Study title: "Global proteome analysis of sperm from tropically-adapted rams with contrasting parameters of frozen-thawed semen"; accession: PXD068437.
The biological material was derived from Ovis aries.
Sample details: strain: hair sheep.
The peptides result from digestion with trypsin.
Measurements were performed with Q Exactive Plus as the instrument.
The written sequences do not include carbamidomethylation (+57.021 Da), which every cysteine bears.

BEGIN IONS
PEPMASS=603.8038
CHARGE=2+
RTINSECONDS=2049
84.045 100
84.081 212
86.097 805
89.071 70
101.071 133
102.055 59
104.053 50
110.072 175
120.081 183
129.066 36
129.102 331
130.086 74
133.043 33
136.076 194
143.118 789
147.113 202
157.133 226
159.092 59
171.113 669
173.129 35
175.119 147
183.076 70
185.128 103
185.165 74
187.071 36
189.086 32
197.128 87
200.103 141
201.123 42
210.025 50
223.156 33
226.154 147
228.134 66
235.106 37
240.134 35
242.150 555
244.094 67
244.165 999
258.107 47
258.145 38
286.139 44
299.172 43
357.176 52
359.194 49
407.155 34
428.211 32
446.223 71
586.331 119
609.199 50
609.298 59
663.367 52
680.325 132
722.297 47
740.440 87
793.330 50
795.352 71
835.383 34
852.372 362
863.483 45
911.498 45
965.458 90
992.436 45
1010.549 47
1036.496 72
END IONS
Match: GIALGDAYSDPK
P(correct): 99%
Lower-ranked matches: nothing close
Modifications: none
Formula: C53H83N13O19
Monoisotopic mass: 1205.5928 Da
Share of listed intensity explained: 72%
Cleavages seen: 9 of 11
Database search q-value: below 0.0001
Order not fixed by the main ion series: G1-I2, A7-Y8
Ion assignments:
ion	m/z
y2	244.165
immonium L/I	86.097
a2	143.118
b2	171.113
b3	242.150
y8	852.372
y1-H2O	129.102
IA-CO internal	157.133
immonium K-NH3	84.081
y1	147.113
immonium Y	136.076
y2-H2O	226.154
y6	680.325
IA internal	185.128
y9	965.458
y1-NH3	130.086
y10	1036.496
y4	446.223
y7	795.352
GDA internal	244.094
ALGD internal	357.176
y3	359.194
LGD internal	286.139
AY internal	235.106
DA internal	187.071
GDAY internal	407.155
y4-H2O	428.211